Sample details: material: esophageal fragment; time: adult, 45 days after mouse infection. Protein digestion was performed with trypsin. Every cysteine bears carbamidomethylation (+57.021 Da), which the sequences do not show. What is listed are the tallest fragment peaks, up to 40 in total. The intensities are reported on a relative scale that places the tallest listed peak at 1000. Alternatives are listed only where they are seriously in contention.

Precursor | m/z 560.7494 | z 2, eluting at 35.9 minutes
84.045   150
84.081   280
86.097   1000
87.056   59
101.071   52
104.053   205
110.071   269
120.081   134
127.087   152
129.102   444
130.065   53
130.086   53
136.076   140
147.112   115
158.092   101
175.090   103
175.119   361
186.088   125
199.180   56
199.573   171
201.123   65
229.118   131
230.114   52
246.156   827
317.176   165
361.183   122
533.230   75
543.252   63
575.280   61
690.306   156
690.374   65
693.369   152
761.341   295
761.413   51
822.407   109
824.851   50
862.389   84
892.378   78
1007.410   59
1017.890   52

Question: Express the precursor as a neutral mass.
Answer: 1119.484 Da, i.e. (m/z − 1.00728) × 2.

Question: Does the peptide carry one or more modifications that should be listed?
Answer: None to report.

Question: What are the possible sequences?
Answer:
- LDMADDVDAR [0.99]

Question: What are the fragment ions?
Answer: 86.097 is immonium L/I, 104.053 is immonium M, 158.092 is y1-NH3, 175.119 is y1, 201.123 is a2, 229.118 is b2, 246.156 is y2, 361.183 is y3, 575.280 is y5, 690.306 is y6, 761.341 is y7, 892.378 is y8, 1007.410 is y9

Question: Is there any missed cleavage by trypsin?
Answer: None were missed.